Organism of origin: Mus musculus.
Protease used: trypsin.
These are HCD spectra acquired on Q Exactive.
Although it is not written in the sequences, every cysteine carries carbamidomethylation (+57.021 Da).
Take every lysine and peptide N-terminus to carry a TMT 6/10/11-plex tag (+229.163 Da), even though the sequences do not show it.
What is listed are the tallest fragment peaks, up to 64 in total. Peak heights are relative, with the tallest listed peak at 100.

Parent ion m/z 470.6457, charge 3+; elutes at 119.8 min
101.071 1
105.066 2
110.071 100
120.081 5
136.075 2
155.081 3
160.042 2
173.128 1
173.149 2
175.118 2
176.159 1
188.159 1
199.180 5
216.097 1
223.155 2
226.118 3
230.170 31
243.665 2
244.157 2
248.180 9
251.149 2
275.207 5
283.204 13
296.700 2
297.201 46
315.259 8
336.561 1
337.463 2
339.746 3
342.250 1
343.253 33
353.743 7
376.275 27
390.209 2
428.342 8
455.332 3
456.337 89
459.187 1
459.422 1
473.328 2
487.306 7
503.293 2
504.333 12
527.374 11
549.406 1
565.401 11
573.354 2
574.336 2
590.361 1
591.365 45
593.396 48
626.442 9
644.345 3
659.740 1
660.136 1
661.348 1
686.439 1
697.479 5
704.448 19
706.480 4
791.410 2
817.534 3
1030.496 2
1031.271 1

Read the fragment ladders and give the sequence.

The precursor appears at m/z 470.6457 with charge 3+; its neutral mass is 1408.915 Da.

y-ion series, C-terminus onward, starting at 19.018 (water plus a proton):
y1 376.275: +357.257 = K(+229.16)
y2 504.333: +128.058 = Q
y3 591.365: +87.032 = S
y4 704.448: +113.083 = L/I
y5 817.534: +113.086 = L/I
Remainder from the last y ion to MH+: 592.39 = an unassigned stretch

Beginning at a proton (1.007), read the b ions from the N-terminus:
b1 343.253: +342.246 = L/I with the terminal +229.16
b2 456.337: +113.084 = L/I
b3 593.396: +137.059 = H
b4 706.480: +113.084 = L/I

The assignment is LIHLLSQK, and calculation gives its mass as 1408.917 Da. Note that the steps do not separate L from I.

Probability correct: 99%
Fragment matches: Imm-H at 110.07; b2 at 456.34; b3 at 593.40; b3^2 at 297.20; y3 at 591.37; b1 at 343.25; whole tag at 230.17; y1 at 376.28; y4 at 704.45; y2 at 504.33; a3 at 565.40; a2 at 428.34; a1 at 315.26; y2-NH3 at 487.31; b4^2 at 353.74; b4 at 706.48; y5 at 817.53; y2-NH3^2 at 244.16; int IH at 251.15; int IH-CO at 223.16; y3-NH3 at 574.34; y3-H2O at 573.35; int SQ at 216.10; Imm-Q at 101.07; y4-H2O at 686.44